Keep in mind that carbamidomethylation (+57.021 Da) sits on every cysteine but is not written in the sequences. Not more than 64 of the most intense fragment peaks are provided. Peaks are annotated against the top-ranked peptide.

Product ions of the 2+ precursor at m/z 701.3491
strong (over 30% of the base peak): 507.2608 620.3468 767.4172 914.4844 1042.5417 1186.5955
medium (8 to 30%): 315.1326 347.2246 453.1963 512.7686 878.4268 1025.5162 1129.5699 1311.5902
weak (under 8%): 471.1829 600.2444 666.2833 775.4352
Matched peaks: {"347.2246": "y3 +TVK", "507.2608": "y4 +C", "620.3468": "y5 +I", "767.4172": "y6 +F", "914.4844": "y7 +F", "1042.5417": "y8 +Q", "1129.5699": "y9 +S", "1186.5955": "y10 +G", "1025.5162": "y8-NH3", "512.7686": "y8-H2O++", "471.1829": "b5-NH3"}
Sequences that fit:
* TNGSQFFICTVK 99%
Precursor mass error: +5.6 ppm; Share of listed intensity explained: 88%; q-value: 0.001; Observed mass: 1400.684 Da; Order not fixed by the main ion series: T1-N2, T10-K12

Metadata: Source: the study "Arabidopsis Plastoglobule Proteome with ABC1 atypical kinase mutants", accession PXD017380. Sample species: Arabidopsis thaliana. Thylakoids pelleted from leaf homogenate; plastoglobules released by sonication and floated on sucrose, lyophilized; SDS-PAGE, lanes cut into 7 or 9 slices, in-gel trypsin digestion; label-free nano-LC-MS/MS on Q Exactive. Sample conditions: strain: Col-0; time: 2.5 weeks growth; medium: soil, 16 hour photoperiod. Proteins were cut into peptides with trypsin. The instrument was Q Exactive.